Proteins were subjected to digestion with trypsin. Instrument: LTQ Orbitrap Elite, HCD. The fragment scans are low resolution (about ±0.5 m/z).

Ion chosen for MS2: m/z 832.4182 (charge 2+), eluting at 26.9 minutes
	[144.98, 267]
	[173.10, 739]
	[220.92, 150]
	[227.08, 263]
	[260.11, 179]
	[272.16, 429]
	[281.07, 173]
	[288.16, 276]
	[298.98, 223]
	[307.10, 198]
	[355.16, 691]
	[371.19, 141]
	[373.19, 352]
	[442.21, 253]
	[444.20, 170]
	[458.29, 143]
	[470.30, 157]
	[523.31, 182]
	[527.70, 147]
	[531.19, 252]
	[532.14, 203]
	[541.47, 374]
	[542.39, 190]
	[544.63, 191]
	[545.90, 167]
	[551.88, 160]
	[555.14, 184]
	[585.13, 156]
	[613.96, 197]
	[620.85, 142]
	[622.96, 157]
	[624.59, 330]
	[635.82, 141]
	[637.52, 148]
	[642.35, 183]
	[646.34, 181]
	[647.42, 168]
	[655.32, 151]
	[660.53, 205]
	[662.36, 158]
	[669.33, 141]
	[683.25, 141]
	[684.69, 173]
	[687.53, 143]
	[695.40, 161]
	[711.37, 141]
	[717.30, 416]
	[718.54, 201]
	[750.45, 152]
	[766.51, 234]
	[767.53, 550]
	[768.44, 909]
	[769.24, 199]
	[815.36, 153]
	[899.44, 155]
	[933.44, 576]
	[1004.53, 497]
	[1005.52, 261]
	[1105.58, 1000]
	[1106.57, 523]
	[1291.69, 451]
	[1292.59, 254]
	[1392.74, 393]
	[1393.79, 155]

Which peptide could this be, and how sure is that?
  TAVTWTATDANGNITK (firm, 99%)

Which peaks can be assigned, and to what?
646.34 → y6
717.30 → y7
933.44 → y9
1004.53 → y10
1105.58 → y11
1291.69 → y12
1392.74 → y13
173.10 → b2
272.16 → b3
373.19 → b4
815.36 → y8-17
637.52 → y12-18(2+)
355.16 → b4-18
642.35 → b6-18
458.29 → y4-17 or y9-18(2+)
1005.52 → y10 13C
1106.57 → y11 13C
1292.59 → y12 13C
1393.79 → y13 13C

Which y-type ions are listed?
y6, y7, y9, y10, y11, y12 and y13.

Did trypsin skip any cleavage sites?
Missed cleavages: none.

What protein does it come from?
Type 3a cellulose-binding domain protein (Ccel_1491, B8I218, Ruminiclostridium cellulolyticum), residues 2165 to 2180.